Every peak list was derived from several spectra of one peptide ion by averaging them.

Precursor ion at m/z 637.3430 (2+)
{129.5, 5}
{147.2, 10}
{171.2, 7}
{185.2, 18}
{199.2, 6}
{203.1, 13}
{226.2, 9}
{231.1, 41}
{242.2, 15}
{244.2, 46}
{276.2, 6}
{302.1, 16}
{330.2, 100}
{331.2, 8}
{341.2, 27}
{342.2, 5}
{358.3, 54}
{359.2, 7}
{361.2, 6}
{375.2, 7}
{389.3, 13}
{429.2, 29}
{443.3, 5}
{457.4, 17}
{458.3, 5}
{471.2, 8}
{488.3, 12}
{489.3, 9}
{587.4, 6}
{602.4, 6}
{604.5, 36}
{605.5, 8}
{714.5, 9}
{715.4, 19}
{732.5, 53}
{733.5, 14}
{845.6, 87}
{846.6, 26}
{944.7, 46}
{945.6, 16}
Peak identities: 330.2 [b3]; 845.6 [y7]; 358.3 [y3]; 732.5 [y6]; 244.2 [y2]; 944.7 [y8]; 231.1 [b2]; 604.5 [y5]; 429.2 [b4]; 341.2 [y3-NH3]; 846.6 [y7 M+1]; 715.4 [y6-NH3]; 457.4 [y4]; 302.1 [a3]; 945.6 [y8 M+1]; 733.5 [y6 M+1]; 203.1 [a2]; 147.2 [y1]; 714.5 [y6-H2O]; 226.2 [y2-H2O]; 605.5 [y5 M+1]; 359.2 [y3 M+1]; 587.4 [y5-NH3]; 458.3 [y4 M+1]
Top hit: DDVVIQFVNPK
Chance of being right: 99%
Elemental formula: C58H92N14O18
Calculated monoisotopic mass: 1272.6714 Da

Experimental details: Sample organism: Zea mays. Fragmentation: HCD. Fragments were measured at unit resolution, so match them within 0.5 m/z.